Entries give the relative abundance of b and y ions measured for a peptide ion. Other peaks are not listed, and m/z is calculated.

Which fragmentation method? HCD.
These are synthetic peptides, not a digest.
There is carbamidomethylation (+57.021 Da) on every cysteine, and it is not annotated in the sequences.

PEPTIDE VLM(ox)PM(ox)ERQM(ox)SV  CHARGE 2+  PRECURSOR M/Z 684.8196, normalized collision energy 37
m/z 118.086; height 3; ion y1+
m/z 205.118; height 9; ion y2+
m/z 213.160; height 100; ion b2+
m/z 352.154; height 2; ion y3+
m/z 360.195; height 18; ion b3+
m/z 480.212; height 1; ion y4+
m/z 505.226; height 18; ion y8++
m/z 578.743; height 1; ion y9++
m/z 636.313; height 10; ion y5+
m/z 765.356; height 16; ion y6+
m/z 912.391; height 8; ion y7+
m/z 1009.444; height 61; ion y8+
m/z 1156.479; height 4; ion y9+

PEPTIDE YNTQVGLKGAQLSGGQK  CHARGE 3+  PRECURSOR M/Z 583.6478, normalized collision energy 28
m/z 147.113; height 5; ion y1+
m/z 238.627; height 1; ion y5++
m/z 275.171; height 1; ion y2+
m/z 278.114; height 37; ion b2+
m/z 295.169; height 1; ion y6++
m/z 332.193; height 2; ion y3+
m/z 359.198; height 1; ion y7++
m/z 379.161; height 11; ion b3+
m/z 389.214; height 7; ion y4+
m/z 423.227; height 1; ion y9++
m/z 476.246; height 17; ion y5+
m/z 487.275; height 14; ion y10++
m/z 507.220; height 3; ion b4+
m/z 516.777; height 1; ion b10++
m/z 543.817; height 5; ion y11++
m/z 572.328; height 64; ion y12++
m/z 580.807; height 1; ion b11++
m/z 589.330; height 12; ion y6+
m/z 606.288; height 3; ion b5+
m/z 621.862; height 66; ion y13++
m/z 685.891; height 23; ion y14++
m/z 717.389; height 7; ion y7+
m/z 736.415; height 100; ion y15++
m/z 776.394; height 4; ion b7+
m/z 788.426; height 4; ion y8+
m/z 793.436; height 37; ion y16++
m/z 845.448; height 23; ion y9+
m/z 961.510; height 1; ion b9+
m/z 973.543; height 6; ion y10+
m/z 1032.547; height 1; ion b10+
m/z 1086.627; height 1; ion y11+
m/z 1143.648; height 6; ion y12+
m/z 1160.606; height 1; ion b11+
m/z 1242.716; height 2; ion y13+

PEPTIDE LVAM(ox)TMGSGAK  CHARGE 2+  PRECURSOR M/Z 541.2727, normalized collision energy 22
m/z 147.113; height 14; ion y1+
m/z 213.160; height 100; ion b2+
m/z 275.171; height 4; ion y3+
m/z 284.197; height 14; ion b3+
m/z 362.203; height 3; ion y4+
m/z 399.678; height 2; ion y8++
m/z 419.225; height 10; ion y5+
m/z 431.232; height 8; ion b4+
m/z 435.196; height 29; ion y9++
m/z 484.731; height 4; ion y10++
m/z 532.280; height 3; ion b5+
m/z 550.265; height 7; ion y6+
m/z 651.313; height 21; ion y7+
m/z 798.348; height 9; ion y8+
m/z 869.386; height 41; ion y9+
m/z 968.454; height 5; ion y10+